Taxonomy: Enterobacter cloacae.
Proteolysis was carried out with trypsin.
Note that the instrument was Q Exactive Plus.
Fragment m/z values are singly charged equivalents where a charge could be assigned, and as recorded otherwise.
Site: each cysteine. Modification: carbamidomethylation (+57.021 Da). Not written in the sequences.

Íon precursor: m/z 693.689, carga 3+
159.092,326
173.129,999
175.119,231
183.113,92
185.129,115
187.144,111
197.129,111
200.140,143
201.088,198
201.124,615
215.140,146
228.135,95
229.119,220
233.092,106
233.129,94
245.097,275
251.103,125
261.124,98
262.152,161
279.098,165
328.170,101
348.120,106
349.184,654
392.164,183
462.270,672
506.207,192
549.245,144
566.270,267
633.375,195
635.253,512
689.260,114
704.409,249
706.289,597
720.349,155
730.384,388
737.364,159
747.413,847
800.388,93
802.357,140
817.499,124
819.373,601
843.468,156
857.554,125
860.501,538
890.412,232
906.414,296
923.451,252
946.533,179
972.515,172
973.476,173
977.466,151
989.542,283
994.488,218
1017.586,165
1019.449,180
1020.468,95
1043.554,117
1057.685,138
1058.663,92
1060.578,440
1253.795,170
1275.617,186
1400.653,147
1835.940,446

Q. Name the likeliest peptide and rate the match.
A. TVPM(+15.99)FNEALAELNK(+43.01)ISSR
Estimated probability: 85%
Not ruled out: TVP(+15.99)MFNEALAELNK(+43.01)ISSR (5%)
The fragments leave the site open.

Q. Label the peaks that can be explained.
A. 173.129 a2; 175.119 y1; 183.113 b2-H2O; 185.129 internal AL; 197.129 internal VP; 200.140 internal LN-CO; 201.088 internal EA; 201.124 b2; 228.135 internal LN; 245.097 internal PM(+15.99); 262.152 y2; 349.184 y3; 392.164 internal PM(+15.99)F; 462.270 y4; 506.207 internal PM(+15.99)FN; 633.375 y5; 635.253 internal PM(+15.99)FNE; 706.289 internal PM(+15.99)FNEA; 730.384 y6-NH3; 747.413 y6; 843.468 y7-NH3; 860.501 y7; 906.414 b8; 972.515 y8-NH3; 989.542 y8; 1043.554 y9-NH3; 1060.578 y9

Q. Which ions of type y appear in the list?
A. y1, y2, y3, y4, y5, y6, y7, y8 and y9.

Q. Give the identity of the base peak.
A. The peak at m/z 173.129 is a2: the first 2 residues (TV), charge 1+, minus CO.